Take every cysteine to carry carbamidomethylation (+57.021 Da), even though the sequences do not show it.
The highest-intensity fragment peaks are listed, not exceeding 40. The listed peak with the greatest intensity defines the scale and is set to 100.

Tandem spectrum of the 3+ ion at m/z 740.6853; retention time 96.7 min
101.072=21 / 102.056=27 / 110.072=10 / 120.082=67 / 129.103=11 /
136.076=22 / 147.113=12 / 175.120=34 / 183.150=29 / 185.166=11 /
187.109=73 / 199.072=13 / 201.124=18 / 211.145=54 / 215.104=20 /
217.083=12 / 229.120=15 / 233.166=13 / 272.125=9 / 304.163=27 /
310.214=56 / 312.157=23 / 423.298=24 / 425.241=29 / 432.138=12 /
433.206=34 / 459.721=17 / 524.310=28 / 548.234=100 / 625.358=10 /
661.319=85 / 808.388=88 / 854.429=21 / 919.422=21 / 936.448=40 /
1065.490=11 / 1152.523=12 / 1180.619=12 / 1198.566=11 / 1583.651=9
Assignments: {"y4": 548.23, "y6": 808.39, "y5": 661.32, "a2": 187.11, "immonium F": 120.08, "internal VPL": 310.21, "internal PL": 211.15, "y7": 936.45, "y1": 175.12, "y3": 433.21, "b4": 425.24, "internal PL-CO": 183.15, "b5": 524.31, "immonium E": 102.06, "y2": 304.16, "internal PLVI": 423.30, "b3": 312.16, "y7-NH3": 919.42, "immonium Q": 101.07, "b2": 215.10, "internal IS": 201.12, "y7-H2O²⁺": 459.72, "internal ID": 229.12, "internal SE-H2O": 199.07, "internal SE": 217.08, "y9": 1152.52, "y8": 1065.49, "internal PLVISD": 625.36, "y14": 1583.65}
Best hit: DVPLVISDGGDSEQFIDEER, probability 0.99
Elemental formula: C94H146N24O38
Theoretical neutral mass: 2219.0230 Da
Matched intensity: 87%
Measured neutral mass: 2219.034 Da
Order not fixed by the main ion series: D1-V2, S7-D11

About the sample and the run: The sample originates from Homo sapiens. Sample details: material: saliva; clinical group: healthy; fraction: 4. Fragment ions were generated by HCD.